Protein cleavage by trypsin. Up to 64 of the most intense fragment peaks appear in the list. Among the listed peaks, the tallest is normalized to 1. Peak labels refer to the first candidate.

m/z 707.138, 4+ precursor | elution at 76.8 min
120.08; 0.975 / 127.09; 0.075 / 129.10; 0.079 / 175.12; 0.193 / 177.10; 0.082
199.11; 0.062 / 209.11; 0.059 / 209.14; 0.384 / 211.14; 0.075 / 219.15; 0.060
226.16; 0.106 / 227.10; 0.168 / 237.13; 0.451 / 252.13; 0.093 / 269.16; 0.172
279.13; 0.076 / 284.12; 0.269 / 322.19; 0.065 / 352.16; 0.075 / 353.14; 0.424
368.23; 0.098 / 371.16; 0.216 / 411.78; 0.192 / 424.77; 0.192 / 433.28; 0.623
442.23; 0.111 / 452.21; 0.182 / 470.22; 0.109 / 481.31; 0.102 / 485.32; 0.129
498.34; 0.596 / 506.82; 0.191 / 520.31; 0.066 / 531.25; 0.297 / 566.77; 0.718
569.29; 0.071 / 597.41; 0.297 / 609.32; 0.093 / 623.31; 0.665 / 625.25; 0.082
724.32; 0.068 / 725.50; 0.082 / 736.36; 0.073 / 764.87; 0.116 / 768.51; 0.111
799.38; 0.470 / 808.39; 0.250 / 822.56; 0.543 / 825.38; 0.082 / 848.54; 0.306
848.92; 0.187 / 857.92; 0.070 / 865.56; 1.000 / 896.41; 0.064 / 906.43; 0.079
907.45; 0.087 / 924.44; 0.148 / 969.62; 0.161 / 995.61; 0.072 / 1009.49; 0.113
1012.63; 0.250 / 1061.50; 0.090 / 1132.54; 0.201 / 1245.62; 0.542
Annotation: 175.12: y1; 498.34: y4; 597.41: y5; 768.51: y6; 865.56: y7; 433.28: y7(2+); 1012.63: y8; 506.82: y8(2+); 237.13: b2; 352.16: b3; 625.25: b6; 724.32: b7; 825.38: b8; 924.44: b9; 1061.50: b10; 531.25: b10(2+); 1132.54: b11; 566.77: b11(2+); 1245.62: b12; 623.31: b12(2+); 736.36: b14(2+); 764.87: b15(2+); 808.39: b16(2+); 857.92: b17(2+); 481.31: y4-17; 848.54: y7-17; 424.77: y7-17(2+); 906.43: b9-18; 799.38: b16-18(2+); 848.92: b17-18(2+); 209.14: a2; 199.11: int(PE-28); 211.14: int(IP); 227.10: int(PE); 269.16: int(PK[+43.0058]); 284.12: int(PEG); 322.19: int(HAI); 368.23: int(PK[+43.0058]V); 371.16: int(PEGS); 470.22: int(PEGSV); 569.29: int(PEGSVV); 120.08: immonium F
Candidate: HVDASDVTVHAIPEGSVVFPK[+43.0058]VPLIR
Confidence: 90%
Matched intensity: 79%; Bond coverage: 19 of 25; Source protein: Nicotinate phosphoribosyltransferase (PTSG_10034, F2UPB4); Taxon: Salpingoeca rosetta; Observed mass: 2824.523 Da; Order not shown by the fragments: H1-V2, A4-D6, P13-E14, P23-I25